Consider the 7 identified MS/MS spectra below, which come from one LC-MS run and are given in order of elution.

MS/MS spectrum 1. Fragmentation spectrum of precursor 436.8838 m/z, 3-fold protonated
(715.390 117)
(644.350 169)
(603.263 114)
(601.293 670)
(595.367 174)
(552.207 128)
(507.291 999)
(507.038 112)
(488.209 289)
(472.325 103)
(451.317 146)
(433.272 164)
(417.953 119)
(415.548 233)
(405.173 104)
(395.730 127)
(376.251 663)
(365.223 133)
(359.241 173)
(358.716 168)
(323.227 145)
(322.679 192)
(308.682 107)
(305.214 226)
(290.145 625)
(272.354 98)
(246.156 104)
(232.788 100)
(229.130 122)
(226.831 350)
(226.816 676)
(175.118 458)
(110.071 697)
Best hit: (tmtpro)-AMHLM(ox)DDR (confident)
PTMs: a TMTpro tag on the N-terminus and oxidation on M5
Error: +0.7 ppm
From protein: Glutaredoxin (grxC, Q6MNE8)
Position in protein: 32-39
Peak assignments: 110.07 = imm. H; 175.12 = y1+; 290.15 = y2+; 305.21 = cleaved tag; 322.68 = b3++; 376.25 = b1+; 405.17 = y3+; 415.55 = precursor-CH4SO+++; 488.21 = y4-CH4SO+; 507.29 = b2+; 552.21 = y4+; 601.29 = y5-CH4SO+; 644.35 = b3+

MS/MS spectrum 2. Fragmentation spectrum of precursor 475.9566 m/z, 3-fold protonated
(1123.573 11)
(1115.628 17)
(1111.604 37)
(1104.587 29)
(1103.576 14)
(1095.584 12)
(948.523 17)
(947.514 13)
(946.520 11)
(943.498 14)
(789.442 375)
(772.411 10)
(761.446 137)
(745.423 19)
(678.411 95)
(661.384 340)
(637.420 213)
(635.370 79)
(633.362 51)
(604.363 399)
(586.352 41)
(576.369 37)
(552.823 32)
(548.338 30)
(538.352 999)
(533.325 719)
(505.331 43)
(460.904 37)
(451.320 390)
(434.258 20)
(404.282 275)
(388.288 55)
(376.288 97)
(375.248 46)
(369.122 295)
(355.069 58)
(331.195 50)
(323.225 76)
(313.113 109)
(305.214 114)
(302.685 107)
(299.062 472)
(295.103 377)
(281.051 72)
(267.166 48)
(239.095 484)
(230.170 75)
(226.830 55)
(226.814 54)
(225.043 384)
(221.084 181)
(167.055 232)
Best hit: (tmtpro)-VEAGQVSK(tmtpro) (confident)
PTMs: a TMTpro tag on the N-terminus and a TMTpro tag on K8
Error: -0.3 ppm
From protein: DNA-directed RNA polymerase subunit beta (rpoB, Q6MJ09)
Position in protein: 617-624
Peak assignments: 305.21 = cleaved tag; 376.29 = a1+; 404.28 = b1+; 451.32 = y1+; 505.33 = a2+; 533.33 = b2+; 538.35 = y2+; 576.37 = a3+; 586.35 = b3-H2O+; 604.36 = b3+; 637.42 = y3+; 661.38 = b4+; 761.45 = a5+; 772.41 = b5-NH3+; 789.44 = b5+

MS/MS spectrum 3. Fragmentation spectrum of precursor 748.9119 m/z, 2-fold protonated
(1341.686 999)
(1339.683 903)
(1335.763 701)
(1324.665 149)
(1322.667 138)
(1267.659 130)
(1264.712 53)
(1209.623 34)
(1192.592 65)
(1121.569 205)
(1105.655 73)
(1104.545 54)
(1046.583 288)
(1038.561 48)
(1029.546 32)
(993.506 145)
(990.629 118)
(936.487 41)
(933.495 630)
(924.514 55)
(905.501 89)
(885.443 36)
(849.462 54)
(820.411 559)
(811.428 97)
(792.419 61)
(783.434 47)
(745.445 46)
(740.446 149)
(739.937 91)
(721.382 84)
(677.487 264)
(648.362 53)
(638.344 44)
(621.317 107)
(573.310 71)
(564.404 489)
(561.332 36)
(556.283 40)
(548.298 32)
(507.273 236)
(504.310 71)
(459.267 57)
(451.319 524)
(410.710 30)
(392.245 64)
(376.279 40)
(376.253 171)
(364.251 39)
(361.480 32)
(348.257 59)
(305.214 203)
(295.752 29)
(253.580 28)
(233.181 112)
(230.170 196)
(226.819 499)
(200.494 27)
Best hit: (tmtpro)-AQGSYLNGGGLR (probable)
PTMs: a TMTpro tag on the N-terminus
Error: +1.6 ppm
From protein: Lipoprotein (Bd3380, Q6MI02)
Position in protein: 185-196
Peak assignments: 305.21 = cleaved tag; 348.26 = a1+; 376.25 = b1+; 459.27 = y5+; 504.31 = b2+; 556.28 = y6-NH3+; 561.33 = b3+; 573.31 = y6+; 648.36 = b4+; 783.43 = a5+; 811.43 = b5+; 849.46 = y8+; 924.51 = b6+; 936.49 = y9+; 993.51 = y10+; 1038.56 = b7+; 1104.55 = y11-NH3+; 1121.57 = y11+; 1192.59 = b10-NH3+; 1209.62 = b10+

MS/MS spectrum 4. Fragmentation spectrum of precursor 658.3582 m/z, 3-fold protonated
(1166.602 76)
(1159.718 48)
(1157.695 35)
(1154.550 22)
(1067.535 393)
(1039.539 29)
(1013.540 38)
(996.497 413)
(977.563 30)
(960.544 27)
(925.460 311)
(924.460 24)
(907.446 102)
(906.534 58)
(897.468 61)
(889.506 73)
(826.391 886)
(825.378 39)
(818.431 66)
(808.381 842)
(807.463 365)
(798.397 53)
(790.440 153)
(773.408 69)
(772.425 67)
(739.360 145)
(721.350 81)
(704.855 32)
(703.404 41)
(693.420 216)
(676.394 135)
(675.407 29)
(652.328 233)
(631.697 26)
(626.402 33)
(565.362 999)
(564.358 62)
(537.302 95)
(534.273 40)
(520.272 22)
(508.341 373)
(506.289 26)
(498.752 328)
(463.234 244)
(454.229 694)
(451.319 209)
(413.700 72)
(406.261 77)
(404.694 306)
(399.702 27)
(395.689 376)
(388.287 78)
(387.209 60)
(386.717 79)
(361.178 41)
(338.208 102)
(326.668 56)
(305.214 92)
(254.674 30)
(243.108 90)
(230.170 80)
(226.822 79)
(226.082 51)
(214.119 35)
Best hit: (tmtpro)-TMDSSVAAVNQGGK(tmtpro) (confident)
PTMs: a TMTpro tag on the N-terminus and a TMTpro tag on K14
Error: -0.9 ppm
From protein: Ribonucleoside-diphosphate reductase (nrdA, Q6MLM3)
Position in protein: 280-293
Peak assignments: 214.12 = internal VN; 243.11 = internal NQ; 254.67 = y2++; 305.21 = cleaved tag; 406.26 = b1+; 451.32 = y1+; 508.34 = y2+; 537.30 = b2+; 565.36 = y3+; 652.33 = b3+; 675.41 = y4-H2O+; 676.39 = y4-NH3+; 693.42 = y4+; 721.35 = b4-H2O+; 739.36 = b4+; 790.44 = y5-NH3+; 798.40 = a5+; 807.46 = y5+; 808.38 = b5-H2O+; 826.39 = b5+; 889.51 = y6-NH3+; 897.47 = a6+; 906.53 = y6+; 907.45 = b6-H2O+; 925.46 = b6+; 960.54 = y7-NH3+; 977.56 = y7+; 996.50 = b7+; 1039.54 = a8+; 1067.54 = b8+; 1166.60 = b9+

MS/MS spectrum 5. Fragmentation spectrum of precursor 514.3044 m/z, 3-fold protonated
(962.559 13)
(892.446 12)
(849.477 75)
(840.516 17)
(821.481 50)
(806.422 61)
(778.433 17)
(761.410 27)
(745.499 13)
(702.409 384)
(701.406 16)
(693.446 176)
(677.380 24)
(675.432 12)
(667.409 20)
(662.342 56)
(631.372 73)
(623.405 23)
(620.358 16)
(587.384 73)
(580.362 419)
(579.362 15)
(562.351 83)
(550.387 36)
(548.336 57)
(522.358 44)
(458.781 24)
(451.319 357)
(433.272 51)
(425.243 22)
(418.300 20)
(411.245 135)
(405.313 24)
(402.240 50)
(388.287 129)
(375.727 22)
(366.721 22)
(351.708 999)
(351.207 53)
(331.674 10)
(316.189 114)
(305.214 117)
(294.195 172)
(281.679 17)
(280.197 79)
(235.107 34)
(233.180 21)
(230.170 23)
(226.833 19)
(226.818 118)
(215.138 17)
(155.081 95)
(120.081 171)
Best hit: (tmtpro)-QNDVMVVK(tmtpro) (probable)
PTMs: a TMTpro tag on the N-terminus and a TMTpro tag on K8
Error: -1.7 ppm
From protein: General secretion pathway protein GspD (B9G79_01960, A0A1Z3N4L1)
Position in protein: 90-97
Peak assignments: 305.21 = cleaved tag; 433.27 = b1+; 451.32 = y1+; 550.39 = y2+; 662.34 = b3+; 761.41 = b4+; 892.45 = b5+

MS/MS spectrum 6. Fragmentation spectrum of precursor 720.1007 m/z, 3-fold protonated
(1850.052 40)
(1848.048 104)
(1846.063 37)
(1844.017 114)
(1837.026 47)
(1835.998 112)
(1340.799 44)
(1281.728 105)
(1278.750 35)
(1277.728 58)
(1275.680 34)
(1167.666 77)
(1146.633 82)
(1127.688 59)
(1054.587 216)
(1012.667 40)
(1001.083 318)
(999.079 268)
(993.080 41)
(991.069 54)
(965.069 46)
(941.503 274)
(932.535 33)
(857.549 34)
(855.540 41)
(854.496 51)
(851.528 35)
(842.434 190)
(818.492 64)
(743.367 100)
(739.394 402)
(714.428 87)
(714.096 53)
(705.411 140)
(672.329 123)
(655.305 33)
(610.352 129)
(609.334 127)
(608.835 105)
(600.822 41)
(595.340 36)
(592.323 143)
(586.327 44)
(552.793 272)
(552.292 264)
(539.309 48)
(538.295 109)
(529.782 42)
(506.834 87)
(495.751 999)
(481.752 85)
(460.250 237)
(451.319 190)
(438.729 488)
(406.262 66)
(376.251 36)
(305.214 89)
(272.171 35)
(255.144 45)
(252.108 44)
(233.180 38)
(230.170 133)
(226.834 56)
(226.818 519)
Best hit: (tmtpro)-TGEIINVDEK(tmtpro)K(tmtpro) (probable)
PTMs: a TMTpro tag on the N-terminus, a TMTpro tag on K10 and a TMTpro tag on K11
Error: -1.1 ppm
From protein: DNA-binding protein HU (Bd0711, Q6MPX7)
Position in protein: 65-75
Peak assignments: 305.21 = cleaved tag; 406.26 = b1+; 451.32 = y1+; 506.83 = y3++; 592.32 = b3+; 705.41 = b4+; 714.10 = precursor-H2O+++; 714.43 = precursor-NH3+++; 818.49 = b5+; 854.50 = b10++; 932.54 = b6+; 1012.67 = y3+; 1127.69 = y4+; 1146.63 = b8+; 1275.68 = b9+; 1340.80 = y6+
Likely interfering peptide: (tmtpro)-YAAEHNIIVVAPDTSPR, 3+, precursor 719.73. Ions: 272.17 = y2+; 460.25 = y4+; 610.35 = b3+; 672.33 = y6+; 739.39 = b4+; 743.37 = y7+; 842.43 = y8+; 941.50 = y9+; 1054.59 = y10+; 1167.67 = y11+

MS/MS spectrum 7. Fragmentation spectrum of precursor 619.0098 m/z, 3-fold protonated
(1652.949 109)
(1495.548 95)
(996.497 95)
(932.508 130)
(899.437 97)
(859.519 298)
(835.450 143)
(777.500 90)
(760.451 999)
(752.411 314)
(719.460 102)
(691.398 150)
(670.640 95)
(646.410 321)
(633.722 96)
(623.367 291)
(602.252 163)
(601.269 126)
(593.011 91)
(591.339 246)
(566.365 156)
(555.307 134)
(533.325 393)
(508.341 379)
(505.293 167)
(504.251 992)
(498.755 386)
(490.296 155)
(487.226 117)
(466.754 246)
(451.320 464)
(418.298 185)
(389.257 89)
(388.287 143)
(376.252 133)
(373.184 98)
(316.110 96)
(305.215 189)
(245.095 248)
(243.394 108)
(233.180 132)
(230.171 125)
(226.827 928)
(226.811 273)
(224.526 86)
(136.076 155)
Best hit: (tmtpro)-LDLNVPM(ox)EDGK(tmtpro) (confident)
PTMs: a TMTpro tag on the N-terminus, oxidation on M7 and a TMTpro tag on K11
Error: +1.2 ppm
From protein: Phosphoglycerate kinase (pgk, A0A150WEW8)
Position in protein: 25-35
Peak assignments: 305.22 = cleaved tag; 418.30 = b1+; 451.32 = y1+; 466.75 = y6-CH4SO++; 498.76 = y6++; 508.34 = y2+; 533.33 = b2+; 623.37 = y3+; 646.41 = b3+; 752.41 = y4+; 760.45 = b4+; 835.45 = y5-CH4SO+; 859.52 = b5+; 996.50 = y6+

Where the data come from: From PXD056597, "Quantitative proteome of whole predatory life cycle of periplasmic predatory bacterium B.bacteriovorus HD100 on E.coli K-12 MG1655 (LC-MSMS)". Taxonomy: Bdellovibrio bacteriovorus HD100. The sample: strain: HD100 and K-12 MG1655; material: cell pellet; genotype: wild type; medium: Ca/HEPES buffer. For digestion, trypsin was used. Spectra were acquired on Orbitrap Fusion Lumos.